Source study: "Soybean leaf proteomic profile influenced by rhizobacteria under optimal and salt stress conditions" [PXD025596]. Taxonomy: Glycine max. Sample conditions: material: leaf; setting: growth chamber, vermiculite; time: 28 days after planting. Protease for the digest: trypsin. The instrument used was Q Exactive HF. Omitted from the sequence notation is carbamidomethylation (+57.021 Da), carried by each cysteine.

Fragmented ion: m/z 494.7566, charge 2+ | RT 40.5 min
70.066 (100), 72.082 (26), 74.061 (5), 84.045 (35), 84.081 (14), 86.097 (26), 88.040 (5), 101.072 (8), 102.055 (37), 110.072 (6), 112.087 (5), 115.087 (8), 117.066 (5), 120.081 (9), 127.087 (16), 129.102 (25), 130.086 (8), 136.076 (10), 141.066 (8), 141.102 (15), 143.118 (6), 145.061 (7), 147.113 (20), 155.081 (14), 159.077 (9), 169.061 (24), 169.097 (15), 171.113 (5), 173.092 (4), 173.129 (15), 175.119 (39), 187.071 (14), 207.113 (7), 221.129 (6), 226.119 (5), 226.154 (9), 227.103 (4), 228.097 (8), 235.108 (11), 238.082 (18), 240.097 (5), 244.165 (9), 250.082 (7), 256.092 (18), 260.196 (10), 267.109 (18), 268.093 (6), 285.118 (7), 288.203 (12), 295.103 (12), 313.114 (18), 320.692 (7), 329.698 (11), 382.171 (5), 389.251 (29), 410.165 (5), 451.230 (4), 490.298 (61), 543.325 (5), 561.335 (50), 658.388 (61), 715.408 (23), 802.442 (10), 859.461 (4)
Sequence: EGSGPATTIR
Conf.: 99%
PTMs: none; Molecular formula: C40H69N13O16; Error: +0.1 ppm; Share of listed intensity explained: 68%; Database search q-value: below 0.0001; Neutral mass: 987.499 Da; Stretches of unproven order: none
Matched peaks: immonium P (70.066) | immonium T (74.061) | immonium E-18 (84.045) | immonium L/I (86.097) | a1 (102.055) | immonium R-17 (112.087) | int(GS-28) (117.066) | int(GP-28) (127.087) | int(PA-28) (141.102) | int(GS) (145.061) | int(GP) (155.081) | a2 (159.077) | b2-18 (169.061) | int(PA) (169.097) | int(AT) (173.092) | y1 (175.119) | b2 (187.071) | int(GPA) (226.119) | b3-18 (256.092) | y2 (288.203) | b4-18 (313.114) | y6-18^2+ (320.692) | y6^2+ (329.698) | y3 (389.251) | b5-18 (410.165) | y4 (490.298) | y5-18 (543.325) | y5 (561.335) | y6 (658.388) | y7 (715.408) | y8 (802.442) | y9 (859.461)